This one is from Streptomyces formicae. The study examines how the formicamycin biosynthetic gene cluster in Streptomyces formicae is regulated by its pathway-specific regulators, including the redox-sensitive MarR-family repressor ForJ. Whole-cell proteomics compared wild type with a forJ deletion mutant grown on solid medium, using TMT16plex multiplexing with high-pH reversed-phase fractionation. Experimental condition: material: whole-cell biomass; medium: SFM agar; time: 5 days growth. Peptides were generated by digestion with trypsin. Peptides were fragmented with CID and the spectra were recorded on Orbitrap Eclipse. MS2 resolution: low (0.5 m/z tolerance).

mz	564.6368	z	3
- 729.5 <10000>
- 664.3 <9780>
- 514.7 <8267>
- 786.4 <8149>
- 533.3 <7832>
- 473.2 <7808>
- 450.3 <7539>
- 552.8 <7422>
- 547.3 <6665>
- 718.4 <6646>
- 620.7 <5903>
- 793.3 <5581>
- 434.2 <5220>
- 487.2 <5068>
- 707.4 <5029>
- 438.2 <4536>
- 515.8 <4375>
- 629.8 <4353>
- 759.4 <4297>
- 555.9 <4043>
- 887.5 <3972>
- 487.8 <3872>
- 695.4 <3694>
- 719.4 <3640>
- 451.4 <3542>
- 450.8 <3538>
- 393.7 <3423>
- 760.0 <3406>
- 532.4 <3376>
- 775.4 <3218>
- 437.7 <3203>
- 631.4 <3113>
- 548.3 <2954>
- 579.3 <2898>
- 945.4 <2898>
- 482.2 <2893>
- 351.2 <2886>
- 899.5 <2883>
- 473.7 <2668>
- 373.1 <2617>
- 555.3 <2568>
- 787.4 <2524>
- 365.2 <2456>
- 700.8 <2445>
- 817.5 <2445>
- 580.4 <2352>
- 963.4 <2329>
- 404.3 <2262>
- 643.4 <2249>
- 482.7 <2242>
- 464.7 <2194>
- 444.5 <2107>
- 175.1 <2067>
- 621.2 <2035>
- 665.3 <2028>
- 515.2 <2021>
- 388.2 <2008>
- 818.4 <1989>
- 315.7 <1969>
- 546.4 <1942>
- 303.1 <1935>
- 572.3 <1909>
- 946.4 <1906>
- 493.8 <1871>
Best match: (tmtpro)-VEPVGLETEMQR - confident, 99%
PTMs: a TMTpro tag on the N-terminus
Molecular formula: C66[13C]7H123N17[15N]2O24S
Calculated mass: 1690.8885 Da
Mass error: +0.1 ppm
Cleavages seen: 9 of 11
Protein match: DNA gyrase subunit A (gyrA, A0A291QC50)
Residues: 23-34
Species: Streptomyces formicae
Neutral mass: 1690.889 Da
Residues whose order the peaks leave open: P3-V4, T8-E9
Interpreted peaks: 175.1 -> y_1, 303.1 -> y_2, 388.2 -> y_6-H2O++, 404.3 -> b_1, 434.2 -> y_3, 450.3 -> b_6++, 482.2 -> y_8++, 514.7 -> b_7++, 533.3 -> b_2, 629.8 -> b_9++, 664.3 -> y_5, 665.3 -> y_5 isotope, 695.4 -> b_10++, 729.5 -> b_4, 759.4 -> b_11++, 786.4 -> b_5, 787.4 -> b_5 isotope, 793.3 -> y_6, 899.5 -> b_6, 945.4 -> y_8-H2O, 946.4 -> y_8-H2O isotope, 963.4 -> y_8